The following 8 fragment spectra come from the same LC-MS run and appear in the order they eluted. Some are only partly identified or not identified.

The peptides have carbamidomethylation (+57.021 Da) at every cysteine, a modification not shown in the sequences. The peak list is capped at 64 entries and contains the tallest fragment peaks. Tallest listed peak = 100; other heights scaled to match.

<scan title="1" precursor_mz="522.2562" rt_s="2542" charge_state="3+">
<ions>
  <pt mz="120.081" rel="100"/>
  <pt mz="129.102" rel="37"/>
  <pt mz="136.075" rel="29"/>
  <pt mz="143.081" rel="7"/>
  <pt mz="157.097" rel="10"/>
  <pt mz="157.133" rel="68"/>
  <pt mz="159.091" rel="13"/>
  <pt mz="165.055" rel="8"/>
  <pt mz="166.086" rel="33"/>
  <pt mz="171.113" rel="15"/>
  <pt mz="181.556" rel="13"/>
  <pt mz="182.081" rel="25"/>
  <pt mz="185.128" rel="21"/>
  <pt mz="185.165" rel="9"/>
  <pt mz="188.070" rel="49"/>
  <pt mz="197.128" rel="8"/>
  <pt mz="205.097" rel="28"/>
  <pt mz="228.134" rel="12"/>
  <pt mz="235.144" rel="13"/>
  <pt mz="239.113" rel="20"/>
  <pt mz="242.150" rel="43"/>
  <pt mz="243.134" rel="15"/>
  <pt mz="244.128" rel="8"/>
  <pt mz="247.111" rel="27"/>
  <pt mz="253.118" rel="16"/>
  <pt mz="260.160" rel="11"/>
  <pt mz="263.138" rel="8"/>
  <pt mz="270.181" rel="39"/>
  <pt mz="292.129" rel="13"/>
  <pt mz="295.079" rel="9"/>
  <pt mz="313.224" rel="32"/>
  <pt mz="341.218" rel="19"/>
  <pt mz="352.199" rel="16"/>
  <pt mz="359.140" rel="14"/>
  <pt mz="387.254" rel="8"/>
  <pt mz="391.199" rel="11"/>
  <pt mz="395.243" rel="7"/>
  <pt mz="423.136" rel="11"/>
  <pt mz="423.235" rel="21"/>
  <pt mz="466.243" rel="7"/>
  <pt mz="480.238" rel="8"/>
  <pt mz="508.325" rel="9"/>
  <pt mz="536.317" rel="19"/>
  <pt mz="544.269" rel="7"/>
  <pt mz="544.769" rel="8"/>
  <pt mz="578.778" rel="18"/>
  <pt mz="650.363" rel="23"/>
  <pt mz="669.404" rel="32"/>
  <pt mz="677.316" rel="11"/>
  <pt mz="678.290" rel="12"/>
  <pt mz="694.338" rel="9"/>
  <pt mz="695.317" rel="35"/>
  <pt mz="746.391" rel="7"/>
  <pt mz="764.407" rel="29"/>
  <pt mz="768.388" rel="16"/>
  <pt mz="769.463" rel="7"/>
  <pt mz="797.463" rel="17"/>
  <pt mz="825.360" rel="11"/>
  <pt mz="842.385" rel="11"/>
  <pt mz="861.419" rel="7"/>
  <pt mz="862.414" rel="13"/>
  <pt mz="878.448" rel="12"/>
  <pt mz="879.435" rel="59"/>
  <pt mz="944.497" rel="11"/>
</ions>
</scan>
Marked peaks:
m/z 205.097: y1
m/z 578.778: b11-18^2
m/z 292.129: y2
m/z 159.091: Imm-W
m/z 391.199: y3
m/z 544.769: b10^2 M+1
m/z 480.238: b9^2
m/z 544.269: b10^2
m/z 143.081: b2
Suggested sequence: AALHDSVHQQSVSW (probable)
Chemical formula: C68H101N21O22; Precursor mass error: +2.4 ppm; Intensity explained: 9%; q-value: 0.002; Order not fixed by the main ion series: L3-Q9

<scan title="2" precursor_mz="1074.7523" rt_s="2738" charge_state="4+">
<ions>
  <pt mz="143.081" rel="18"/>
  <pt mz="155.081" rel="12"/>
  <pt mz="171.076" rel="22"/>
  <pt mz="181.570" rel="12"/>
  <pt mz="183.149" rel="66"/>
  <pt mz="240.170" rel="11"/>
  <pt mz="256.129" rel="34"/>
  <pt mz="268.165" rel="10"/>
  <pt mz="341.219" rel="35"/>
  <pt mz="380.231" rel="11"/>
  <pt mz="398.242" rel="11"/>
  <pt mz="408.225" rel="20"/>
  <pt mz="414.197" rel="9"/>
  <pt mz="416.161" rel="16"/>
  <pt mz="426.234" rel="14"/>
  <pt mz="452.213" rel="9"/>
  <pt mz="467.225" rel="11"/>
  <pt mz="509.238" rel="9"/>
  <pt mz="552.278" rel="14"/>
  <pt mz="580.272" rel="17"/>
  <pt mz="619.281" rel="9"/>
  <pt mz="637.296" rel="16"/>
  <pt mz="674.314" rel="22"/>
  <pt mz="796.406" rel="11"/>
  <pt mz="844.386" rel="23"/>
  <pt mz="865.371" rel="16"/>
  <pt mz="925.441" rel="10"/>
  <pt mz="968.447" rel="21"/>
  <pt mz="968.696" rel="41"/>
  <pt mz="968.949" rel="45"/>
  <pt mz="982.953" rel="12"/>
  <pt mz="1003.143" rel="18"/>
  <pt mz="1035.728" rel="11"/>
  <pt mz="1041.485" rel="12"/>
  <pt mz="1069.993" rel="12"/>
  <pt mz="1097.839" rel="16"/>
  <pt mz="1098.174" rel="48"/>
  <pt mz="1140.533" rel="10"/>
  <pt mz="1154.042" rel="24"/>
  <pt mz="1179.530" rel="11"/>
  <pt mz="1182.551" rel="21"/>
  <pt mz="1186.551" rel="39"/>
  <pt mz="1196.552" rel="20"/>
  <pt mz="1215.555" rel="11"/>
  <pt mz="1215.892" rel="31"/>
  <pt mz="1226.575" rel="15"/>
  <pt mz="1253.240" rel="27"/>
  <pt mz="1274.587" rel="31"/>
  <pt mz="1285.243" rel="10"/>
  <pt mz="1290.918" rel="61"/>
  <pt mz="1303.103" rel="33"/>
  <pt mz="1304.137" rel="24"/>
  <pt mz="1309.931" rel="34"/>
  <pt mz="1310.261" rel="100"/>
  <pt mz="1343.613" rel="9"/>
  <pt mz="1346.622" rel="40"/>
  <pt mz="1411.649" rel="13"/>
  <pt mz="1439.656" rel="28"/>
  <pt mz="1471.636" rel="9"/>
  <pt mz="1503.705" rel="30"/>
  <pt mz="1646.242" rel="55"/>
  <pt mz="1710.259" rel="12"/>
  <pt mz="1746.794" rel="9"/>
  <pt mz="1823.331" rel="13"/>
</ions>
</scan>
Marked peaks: nothing assigned
Suggested sequence: none found

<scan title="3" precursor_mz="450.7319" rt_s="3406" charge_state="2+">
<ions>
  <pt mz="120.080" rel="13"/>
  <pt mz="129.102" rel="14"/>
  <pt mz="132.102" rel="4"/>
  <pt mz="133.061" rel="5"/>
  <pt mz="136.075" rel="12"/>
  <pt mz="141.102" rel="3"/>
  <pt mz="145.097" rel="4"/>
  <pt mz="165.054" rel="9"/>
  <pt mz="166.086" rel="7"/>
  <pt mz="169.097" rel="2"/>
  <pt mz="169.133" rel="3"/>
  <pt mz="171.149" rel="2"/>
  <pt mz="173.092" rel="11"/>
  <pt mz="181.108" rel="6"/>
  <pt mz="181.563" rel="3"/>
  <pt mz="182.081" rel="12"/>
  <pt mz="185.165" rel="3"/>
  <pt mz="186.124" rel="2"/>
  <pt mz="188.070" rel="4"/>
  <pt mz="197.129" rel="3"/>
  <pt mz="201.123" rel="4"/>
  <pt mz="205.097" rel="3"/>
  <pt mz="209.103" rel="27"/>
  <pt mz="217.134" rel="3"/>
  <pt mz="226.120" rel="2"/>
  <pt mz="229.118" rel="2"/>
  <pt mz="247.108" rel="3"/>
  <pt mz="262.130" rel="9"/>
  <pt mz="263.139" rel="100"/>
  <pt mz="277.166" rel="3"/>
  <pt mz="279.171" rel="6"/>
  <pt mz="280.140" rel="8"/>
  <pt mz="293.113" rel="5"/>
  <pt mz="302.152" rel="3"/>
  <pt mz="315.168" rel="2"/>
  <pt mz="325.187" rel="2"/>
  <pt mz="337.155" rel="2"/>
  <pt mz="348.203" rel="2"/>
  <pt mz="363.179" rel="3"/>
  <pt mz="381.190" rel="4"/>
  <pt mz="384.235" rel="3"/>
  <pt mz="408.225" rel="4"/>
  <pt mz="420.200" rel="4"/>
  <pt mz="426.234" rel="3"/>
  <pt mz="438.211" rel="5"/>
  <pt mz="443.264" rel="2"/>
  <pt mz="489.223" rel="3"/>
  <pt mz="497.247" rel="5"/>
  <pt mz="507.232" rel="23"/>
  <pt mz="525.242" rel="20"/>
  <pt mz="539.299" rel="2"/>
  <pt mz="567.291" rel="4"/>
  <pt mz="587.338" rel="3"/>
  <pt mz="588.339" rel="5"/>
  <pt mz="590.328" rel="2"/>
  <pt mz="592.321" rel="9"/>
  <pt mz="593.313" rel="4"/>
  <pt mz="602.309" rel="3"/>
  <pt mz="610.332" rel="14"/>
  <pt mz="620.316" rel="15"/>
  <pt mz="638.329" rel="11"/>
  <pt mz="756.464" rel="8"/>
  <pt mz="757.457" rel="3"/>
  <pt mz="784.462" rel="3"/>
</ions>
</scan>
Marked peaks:
m/z 263.139: y2
m/z 209.103: b2
m/z 507.232: b6-18
m/z 525.242: b6
m/z 620.316: b7-18
m/z 610.332: a7
m/z 120.080: Imm-F
m/z 638.329: b7
m/z 173.092: int AT
m/z 262.130: b3-18
m/z 280.140: b3
m/z 166.086: y1
m/z 181.108: a2
m/z 497.247: a6
m/z 438.211: b5
m/z 201.123: int SL
m/z 420.200: b5-18
m/z 381.190: b4
m/z 145.097: int AT-28
m/z 363.179: b4-18
Suggested sequence: HAATGSLPF (secure)
Chemical formula: C41H61N11O12; Precursor mass error: -1.0 ppm; Intensity explained: 62%; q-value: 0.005; Order not fixed by the main ion series: H1-A2

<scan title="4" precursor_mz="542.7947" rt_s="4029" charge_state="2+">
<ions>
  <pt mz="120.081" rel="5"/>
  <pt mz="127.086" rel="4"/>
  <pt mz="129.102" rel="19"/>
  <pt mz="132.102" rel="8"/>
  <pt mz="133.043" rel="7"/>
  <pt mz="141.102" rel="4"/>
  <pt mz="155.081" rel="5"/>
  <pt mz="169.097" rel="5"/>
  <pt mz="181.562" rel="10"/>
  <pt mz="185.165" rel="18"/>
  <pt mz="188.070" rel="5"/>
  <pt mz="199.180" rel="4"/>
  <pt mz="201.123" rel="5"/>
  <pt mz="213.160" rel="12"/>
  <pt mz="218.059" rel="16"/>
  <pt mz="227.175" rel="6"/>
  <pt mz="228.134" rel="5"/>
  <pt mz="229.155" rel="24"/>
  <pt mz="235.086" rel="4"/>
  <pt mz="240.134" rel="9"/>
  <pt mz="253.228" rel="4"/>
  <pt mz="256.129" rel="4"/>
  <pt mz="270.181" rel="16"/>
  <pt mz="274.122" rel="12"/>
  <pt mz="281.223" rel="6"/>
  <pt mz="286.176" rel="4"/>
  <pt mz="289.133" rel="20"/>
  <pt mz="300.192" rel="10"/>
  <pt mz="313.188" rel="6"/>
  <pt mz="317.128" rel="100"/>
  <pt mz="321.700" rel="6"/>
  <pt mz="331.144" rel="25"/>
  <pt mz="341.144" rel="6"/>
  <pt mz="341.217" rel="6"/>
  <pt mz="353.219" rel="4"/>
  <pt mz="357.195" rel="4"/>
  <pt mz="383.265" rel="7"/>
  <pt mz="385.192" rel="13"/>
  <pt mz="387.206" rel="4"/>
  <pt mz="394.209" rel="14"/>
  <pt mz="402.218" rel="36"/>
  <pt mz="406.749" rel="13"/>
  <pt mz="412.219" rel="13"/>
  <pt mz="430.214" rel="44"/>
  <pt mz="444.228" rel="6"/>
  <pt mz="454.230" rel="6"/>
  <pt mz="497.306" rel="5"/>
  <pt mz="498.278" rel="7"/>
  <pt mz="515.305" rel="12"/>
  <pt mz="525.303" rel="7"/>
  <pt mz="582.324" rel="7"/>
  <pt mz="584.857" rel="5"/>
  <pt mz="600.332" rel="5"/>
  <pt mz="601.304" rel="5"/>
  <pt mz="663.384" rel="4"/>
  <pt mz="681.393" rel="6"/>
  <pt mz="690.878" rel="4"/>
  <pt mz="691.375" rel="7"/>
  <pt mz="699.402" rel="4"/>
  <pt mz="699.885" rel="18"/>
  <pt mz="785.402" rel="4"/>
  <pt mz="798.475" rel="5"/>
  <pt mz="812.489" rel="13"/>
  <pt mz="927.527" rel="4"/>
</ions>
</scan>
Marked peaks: nothing assigned
Suggested sequence: unknown

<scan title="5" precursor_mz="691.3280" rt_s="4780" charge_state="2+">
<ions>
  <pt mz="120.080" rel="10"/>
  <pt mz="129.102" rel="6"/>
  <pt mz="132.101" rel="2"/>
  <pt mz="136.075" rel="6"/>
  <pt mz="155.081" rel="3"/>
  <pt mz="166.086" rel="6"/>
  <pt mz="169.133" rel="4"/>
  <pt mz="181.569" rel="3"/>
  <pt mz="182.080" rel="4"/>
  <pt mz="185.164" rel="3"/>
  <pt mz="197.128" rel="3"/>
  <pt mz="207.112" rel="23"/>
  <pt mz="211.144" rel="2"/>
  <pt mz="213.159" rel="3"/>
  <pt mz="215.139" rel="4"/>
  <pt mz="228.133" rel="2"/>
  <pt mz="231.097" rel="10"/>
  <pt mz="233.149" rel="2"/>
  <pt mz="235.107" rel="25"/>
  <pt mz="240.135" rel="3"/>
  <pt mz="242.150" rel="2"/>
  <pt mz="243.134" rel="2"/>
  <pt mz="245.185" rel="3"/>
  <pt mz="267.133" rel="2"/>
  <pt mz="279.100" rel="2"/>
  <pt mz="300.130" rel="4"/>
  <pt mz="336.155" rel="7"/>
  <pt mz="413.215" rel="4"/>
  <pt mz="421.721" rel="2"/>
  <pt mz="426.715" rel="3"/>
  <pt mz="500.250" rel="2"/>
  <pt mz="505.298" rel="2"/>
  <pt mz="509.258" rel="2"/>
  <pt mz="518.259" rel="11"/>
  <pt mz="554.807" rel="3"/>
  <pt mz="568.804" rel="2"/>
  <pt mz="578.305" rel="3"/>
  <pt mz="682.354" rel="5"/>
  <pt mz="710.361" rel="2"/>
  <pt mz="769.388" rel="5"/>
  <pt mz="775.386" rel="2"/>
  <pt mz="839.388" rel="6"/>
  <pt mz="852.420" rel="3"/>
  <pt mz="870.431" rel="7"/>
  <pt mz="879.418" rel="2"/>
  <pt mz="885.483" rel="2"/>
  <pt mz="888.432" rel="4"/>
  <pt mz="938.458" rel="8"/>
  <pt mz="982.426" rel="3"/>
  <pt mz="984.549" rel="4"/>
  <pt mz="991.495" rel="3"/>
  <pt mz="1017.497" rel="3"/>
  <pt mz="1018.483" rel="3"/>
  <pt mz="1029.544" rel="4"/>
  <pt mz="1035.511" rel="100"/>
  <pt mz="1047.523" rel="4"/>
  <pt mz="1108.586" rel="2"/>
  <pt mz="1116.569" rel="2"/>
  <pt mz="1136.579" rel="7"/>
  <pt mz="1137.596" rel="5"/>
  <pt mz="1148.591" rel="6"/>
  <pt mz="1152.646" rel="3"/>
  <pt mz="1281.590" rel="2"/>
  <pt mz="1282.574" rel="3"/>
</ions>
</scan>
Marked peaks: nothing assigned
Suggested sequence: not identified

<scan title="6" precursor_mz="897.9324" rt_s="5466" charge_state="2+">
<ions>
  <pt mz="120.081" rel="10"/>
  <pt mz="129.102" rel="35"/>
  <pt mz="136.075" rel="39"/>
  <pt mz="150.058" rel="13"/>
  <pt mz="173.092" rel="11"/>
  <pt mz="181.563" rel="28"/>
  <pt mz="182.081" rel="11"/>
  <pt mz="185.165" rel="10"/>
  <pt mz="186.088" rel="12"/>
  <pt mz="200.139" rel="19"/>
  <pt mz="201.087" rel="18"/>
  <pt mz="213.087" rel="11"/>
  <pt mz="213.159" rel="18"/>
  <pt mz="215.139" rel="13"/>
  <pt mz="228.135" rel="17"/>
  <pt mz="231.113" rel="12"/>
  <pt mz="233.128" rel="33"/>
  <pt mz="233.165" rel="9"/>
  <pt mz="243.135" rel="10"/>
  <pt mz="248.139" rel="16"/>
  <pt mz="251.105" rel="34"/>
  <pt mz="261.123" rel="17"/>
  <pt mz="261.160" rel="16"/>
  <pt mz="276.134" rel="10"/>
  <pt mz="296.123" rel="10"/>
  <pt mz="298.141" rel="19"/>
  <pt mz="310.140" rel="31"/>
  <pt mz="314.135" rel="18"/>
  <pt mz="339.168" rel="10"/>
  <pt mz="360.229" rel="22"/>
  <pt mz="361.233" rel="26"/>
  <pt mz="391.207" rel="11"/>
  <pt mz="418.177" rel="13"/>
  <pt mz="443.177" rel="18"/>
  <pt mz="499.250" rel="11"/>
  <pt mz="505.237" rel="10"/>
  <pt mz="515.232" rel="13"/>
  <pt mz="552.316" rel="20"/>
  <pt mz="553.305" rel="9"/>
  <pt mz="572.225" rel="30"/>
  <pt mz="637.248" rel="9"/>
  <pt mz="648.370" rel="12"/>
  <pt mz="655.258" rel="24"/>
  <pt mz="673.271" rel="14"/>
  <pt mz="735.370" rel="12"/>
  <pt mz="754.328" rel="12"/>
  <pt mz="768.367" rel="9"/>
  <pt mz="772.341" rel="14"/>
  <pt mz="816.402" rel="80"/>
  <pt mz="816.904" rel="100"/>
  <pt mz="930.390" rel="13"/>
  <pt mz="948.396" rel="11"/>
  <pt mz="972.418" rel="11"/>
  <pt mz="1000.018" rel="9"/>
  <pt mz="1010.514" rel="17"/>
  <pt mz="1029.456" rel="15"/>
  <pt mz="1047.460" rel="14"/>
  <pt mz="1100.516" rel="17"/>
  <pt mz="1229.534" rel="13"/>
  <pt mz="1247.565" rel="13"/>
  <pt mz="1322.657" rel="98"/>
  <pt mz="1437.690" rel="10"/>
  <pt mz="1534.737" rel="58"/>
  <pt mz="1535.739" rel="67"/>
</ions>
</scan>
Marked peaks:
m/z 816.904: y14^2 M+1
m/z 1322.657: y11
m/z 816.402: y14^2
m/z 1535.739: y13 M+1
m/z 1534.737: y13
m/z 136.075: Imm-Y
m/z 233.128: a2
m/z 310.140: int PPD
m/z 552.316: y4
m/z 1010.514: y8
m/z 261.123: b2
m/z 182.081: y1
m/z 1437.690: y12
Suggested sequence: YPPDPSQLTEDITRY (secure)
Chemical formula: C80H119N19O28; Precursor mass error: +1.7 ppm; Intensity explained: 43%; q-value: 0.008; Order not fixed by the main ion series: P5-Q7, L8-D11, I12-R14

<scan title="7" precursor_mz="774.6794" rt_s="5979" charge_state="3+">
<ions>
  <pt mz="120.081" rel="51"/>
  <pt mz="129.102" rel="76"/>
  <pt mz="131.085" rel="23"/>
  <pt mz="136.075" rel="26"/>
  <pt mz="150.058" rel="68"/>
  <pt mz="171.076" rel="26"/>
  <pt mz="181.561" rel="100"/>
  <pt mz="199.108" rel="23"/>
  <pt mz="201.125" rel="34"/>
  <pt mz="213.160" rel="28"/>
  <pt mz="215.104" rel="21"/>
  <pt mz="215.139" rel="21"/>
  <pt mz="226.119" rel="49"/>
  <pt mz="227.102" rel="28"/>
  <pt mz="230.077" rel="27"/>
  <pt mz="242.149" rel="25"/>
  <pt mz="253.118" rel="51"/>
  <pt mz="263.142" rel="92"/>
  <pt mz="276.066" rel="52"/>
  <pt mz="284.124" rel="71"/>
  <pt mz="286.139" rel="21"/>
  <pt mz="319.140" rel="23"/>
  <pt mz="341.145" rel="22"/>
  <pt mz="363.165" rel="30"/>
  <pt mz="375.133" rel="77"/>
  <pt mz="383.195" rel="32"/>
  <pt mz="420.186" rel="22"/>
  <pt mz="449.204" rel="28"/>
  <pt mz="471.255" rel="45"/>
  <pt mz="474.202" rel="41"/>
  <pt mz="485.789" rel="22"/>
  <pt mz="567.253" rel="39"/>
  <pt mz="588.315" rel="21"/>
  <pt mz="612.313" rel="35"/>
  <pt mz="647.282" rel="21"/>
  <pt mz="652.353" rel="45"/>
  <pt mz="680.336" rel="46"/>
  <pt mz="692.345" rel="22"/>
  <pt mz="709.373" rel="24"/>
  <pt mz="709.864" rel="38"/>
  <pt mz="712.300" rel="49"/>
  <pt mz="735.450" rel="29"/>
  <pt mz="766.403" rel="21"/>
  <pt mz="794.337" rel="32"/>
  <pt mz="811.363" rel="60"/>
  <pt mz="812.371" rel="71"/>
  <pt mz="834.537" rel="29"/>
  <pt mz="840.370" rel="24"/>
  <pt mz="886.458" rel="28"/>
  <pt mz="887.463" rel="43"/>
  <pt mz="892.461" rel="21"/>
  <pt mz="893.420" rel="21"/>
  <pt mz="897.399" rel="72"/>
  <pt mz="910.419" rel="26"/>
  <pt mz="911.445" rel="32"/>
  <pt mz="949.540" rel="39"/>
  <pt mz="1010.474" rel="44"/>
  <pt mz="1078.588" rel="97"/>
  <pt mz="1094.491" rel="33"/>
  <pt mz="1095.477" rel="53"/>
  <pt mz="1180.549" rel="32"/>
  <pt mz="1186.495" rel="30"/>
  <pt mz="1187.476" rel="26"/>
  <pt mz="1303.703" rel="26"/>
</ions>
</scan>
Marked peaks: nothing assigned
Suggested sequence: unknown

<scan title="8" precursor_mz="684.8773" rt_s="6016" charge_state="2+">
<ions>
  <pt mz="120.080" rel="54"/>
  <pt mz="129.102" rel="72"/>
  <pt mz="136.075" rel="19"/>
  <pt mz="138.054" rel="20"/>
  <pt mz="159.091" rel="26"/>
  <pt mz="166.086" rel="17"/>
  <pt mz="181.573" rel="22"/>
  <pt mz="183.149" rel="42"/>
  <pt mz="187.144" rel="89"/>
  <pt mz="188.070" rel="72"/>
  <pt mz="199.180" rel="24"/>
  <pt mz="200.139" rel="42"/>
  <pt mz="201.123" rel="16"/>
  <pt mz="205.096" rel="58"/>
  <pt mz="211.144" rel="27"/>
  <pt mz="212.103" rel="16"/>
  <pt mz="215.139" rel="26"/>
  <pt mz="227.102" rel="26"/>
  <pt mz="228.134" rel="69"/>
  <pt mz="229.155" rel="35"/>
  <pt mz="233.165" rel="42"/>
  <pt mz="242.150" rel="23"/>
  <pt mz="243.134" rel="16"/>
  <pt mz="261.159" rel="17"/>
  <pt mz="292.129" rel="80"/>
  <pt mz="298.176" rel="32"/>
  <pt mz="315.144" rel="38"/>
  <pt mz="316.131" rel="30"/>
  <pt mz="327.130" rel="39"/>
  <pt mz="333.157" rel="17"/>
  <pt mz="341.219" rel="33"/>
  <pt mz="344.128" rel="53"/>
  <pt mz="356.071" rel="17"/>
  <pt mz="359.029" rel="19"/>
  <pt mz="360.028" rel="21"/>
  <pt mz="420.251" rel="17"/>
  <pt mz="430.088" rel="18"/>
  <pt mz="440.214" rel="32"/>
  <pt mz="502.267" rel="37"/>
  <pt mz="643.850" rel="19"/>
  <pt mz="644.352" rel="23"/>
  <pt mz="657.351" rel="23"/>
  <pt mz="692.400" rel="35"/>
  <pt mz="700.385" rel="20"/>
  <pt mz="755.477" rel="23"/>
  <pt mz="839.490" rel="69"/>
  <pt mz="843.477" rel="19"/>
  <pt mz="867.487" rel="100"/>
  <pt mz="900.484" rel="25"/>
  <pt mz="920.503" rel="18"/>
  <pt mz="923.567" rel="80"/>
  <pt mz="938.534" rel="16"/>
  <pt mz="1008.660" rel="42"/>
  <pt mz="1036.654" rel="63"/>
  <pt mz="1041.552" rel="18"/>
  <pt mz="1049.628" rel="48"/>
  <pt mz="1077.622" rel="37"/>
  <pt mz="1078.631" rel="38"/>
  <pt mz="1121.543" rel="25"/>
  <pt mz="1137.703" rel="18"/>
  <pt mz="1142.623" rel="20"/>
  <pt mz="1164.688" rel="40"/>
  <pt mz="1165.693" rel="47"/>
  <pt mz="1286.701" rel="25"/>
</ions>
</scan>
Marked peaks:
m/z 867.487: b7
m/z 292.129: y2
m/z 228.134: b2
m/z 839.490: a7
m/z 205.096: y1
m/z 1049.628: a9
m/z 200.139: a2
m/z 1078.631: b9 M+1
m/z 502.267: y4
m/z 1077.622: b9
m/z 298.176: int PIS
m/z 159.091: Imm-W
m/z 657.351: b5
Suggested sequence: VQRLCPIPISW (probable)
Chemical formula: C63H101N17O15S; Precursor mass error: +1.2 ppm; Intensity explained: 29%; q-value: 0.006; Order not fixed by the main ion series: V1-Q2, R3-C5, P6-I7, P8-I9

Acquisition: The sample material stems from Homo sapiens. Digest: chymotrypsin. Tandem mass spectra were obtained on Orbitrap Eclipse by means of HCD fragmentation.